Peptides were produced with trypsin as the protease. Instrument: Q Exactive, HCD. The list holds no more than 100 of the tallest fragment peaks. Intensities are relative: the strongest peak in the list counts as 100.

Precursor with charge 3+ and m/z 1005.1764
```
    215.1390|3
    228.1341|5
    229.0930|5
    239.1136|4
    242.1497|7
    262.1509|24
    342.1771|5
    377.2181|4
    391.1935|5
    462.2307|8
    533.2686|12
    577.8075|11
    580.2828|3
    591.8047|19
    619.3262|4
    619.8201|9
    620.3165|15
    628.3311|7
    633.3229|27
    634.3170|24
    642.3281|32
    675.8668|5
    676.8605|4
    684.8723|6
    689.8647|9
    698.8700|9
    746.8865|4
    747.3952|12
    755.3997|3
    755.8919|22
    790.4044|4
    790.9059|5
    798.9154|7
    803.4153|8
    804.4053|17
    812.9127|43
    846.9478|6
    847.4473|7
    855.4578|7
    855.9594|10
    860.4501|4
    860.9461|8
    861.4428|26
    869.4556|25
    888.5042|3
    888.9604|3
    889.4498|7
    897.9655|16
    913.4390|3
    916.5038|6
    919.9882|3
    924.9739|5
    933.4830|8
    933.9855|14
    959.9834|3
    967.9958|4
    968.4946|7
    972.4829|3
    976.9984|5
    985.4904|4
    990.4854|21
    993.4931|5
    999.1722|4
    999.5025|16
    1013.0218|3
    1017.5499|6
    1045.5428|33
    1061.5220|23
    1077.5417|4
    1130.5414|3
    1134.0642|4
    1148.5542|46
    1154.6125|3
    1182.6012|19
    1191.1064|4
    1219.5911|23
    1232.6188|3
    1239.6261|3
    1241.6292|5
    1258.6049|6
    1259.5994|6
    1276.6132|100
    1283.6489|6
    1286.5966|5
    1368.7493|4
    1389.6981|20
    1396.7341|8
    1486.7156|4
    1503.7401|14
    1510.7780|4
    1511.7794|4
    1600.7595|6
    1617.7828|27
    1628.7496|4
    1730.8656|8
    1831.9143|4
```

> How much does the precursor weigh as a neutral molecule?
Result 3012.507 Da; calc: (m/z − 1.00728) × 3.

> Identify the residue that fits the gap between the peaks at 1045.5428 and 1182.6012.
Between the peaks lies a gap of 137.0584, matching histidine (H), for which the residue mass is 137.0589.

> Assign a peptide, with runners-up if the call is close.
{"LGAYQNRLEHTINNLGASAENLTAAESR": "99%"}

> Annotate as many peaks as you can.
215.1390	internal TI
228.1341	internal IN
229.0930	internal NN
239.1136	internal HT
242.1497	b(3)
262.1509	y(2)
342.1771	internal INN
391.1935	y(3)
462.2307	y(4)
533.2686	b(5)
591.8047	b(10)(2+)
633.3229	b(11)-H2O(2+)
634.3170	y(6)
642.3281	b(11)(2+)
689.8647	b(12)-H2O(2+)
698.8700	b(12)(2+)
746.8865	b(13)-H2O(2+)
747.3952	y(7)
755.8919	b(13)(2+)
803.4153	b(7)
804.4053	b(14)-NH3(2+)
812.9127	b(14)(2+)
860.4501	b(15)-H2O(2+)
860.9461	b(15)-NH3(2+)
861.4428	y(8)
869.4556	b(15)(2+)
888.5042	a(8)
888.9604	b(16)-H2O(2+)
889.4498	b(16)-NH3(2+)
897.9655	b(16)(2+)
916.5038	b(8)
924.9739	b(17)-NH3(2+)
933.4830	b(17)(2+)
933.9855	b(17)(2+) M+1
967.9958	b(18)-H2O(2+)
968.4946	b(18)-NH3(2+)
972.4829	y(9)-H2O
976.9984	b(18)(2+)
990.4854	y(9)
999.1722	precursor-H2O(3+)
999.5025	precursor-NH3(3+)
1017.5499	a(9)
1045.5428	b(9)
1061.5220	y(10)
1130.5414	y(11)-H2O
1134.0642	b(21)(2+)
1148.5542	y(11)
1154.6125	a(10)
1182.6012	b(10)
1219.5911	y(12)
1232.6188	b(23)-NH3(2+)
1258.6049	y(13)-H2O
1259.5994	y(13)-H2O M+1
1276.6132	y(13)
1283.6489	b(11)
1389.6981	y(14)
1396.7341	b(12)
1486.7156	y(15)-NH3
1503.7401	y(15)
1510.7780	b(13)
1511.7794	b(13) M+1
1600.7595	y(16)-NH3
1617.7828	y(16)
1730.8656	y(17)
1831.9143	y(18)

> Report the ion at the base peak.
The peak at m/z 1276.6132 comes from y(13), that is, the last 13 residues (GASAENLTAAESR), charge 1+.